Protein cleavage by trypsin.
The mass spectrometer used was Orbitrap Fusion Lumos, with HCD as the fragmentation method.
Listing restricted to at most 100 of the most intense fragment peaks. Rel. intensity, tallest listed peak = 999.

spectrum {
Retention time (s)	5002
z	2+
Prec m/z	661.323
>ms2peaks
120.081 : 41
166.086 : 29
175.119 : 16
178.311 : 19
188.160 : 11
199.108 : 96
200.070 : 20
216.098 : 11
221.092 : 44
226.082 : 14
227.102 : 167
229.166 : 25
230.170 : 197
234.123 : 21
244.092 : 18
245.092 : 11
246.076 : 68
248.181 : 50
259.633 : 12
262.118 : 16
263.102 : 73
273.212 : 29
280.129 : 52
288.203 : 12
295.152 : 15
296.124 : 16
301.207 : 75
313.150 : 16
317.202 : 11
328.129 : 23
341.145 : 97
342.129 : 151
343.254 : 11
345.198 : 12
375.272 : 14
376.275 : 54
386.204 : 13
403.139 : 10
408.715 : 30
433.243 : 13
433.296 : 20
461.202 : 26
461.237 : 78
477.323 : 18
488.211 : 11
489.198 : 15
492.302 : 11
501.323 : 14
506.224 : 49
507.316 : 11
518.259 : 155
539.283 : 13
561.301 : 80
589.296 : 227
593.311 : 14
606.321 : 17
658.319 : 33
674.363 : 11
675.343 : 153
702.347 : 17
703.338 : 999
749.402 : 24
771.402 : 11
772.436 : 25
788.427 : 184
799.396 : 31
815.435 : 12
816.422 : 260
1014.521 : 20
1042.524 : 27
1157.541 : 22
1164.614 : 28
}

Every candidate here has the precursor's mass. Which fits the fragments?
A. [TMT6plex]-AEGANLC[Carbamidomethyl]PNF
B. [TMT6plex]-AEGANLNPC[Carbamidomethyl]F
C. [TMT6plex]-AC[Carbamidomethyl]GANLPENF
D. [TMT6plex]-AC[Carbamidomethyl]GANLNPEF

Answer: C ([TMT6plex]-AC[Carbamidomethyl]GANLPENF).

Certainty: 99%
Identified fragments: {"166.086": "y1", "280.129": "y2", "506.224": "y4", "301.207": "b1", "461.237": "b2", "518.259": "b3", "589.296": "b4", "703.338": "b5", "816.422": "b6", "1042.524": "b8", "262.118": "y2-18", "263.102": "y2-17", "488.211": "y4-18", "489.198": "y4-17", "799.396": "b6-17", "273.212": "a1", "433.243": "a2", "561.301": "a4", "675.343": "a5", "788.427": "a6", "1014.521": "a8", "199.108": "int. PE-28", "216.098": "int. EN-28", "226.082": "int. EN-18", "227.102": "int. PE", "244.092": "int. EN", "341.145": "int. PEN", "403.139": "int. C[Carbamidomethyl]GAN", "120.081": "imm(F)", "230.170": "intact tag"}